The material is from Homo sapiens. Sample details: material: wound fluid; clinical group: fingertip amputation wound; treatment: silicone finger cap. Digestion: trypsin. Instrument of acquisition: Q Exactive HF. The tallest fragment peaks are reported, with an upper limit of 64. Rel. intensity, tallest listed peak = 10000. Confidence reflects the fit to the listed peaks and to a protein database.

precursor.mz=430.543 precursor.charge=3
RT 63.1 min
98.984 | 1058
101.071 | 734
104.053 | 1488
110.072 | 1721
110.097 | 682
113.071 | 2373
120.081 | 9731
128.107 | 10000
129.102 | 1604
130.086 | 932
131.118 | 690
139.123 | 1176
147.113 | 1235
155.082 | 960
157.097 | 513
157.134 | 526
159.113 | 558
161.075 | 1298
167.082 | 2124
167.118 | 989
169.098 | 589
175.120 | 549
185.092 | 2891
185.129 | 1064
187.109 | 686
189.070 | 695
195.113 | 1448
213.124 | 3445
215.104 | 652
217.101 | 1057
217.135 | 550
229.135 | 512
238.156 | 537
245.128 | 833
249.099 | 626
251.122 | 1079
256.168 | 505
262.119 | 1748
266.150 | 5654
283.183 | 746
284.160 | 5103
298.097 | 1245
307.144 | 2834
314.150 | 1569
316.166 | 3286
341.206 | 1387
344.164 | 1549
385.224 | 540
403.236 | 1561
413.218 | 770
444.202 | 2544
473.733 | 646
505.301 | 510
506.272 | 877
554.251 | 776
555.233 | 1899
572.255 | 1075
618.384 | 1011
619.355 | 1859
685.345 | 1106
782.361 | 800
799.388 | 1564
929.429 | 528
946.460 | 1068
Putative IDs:
1. [Acetyl]-LGMFNIQHC[Carbamidomethyl]K, 85%
2. none of these, 15%
Elemental formula: C56H88N16O15S2 | Calculated monoisotopic mass: 1288.6056 Da | Intensity explained: 57% | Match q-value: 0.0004 | Organism: Homo sapiens
Marked peaks:
147.113  y1
307.144  y2
444.202  y3
572.255  y4
685.345  y5
799.388  y6
946.460  y7
473.733  y7^2+
213.124  b2
344.164  b3
129.102  y1-H2O
130.086  y1-NH3
554.251  y4-H2O
555.233  y4-NH3
782.361  y6-NH3
929.429  y7-NH3
195.113  b2-H2O
128.107  a1
185.129  a2
316.166  a3
161.075  internal GM-CO
189.070  internal GM
262.119  internal FN
298.097  internal HC[Carbamidomethyl]
101.071  immonium Q
104.053  immonium M
110.072  immonium H
120.081  immonium F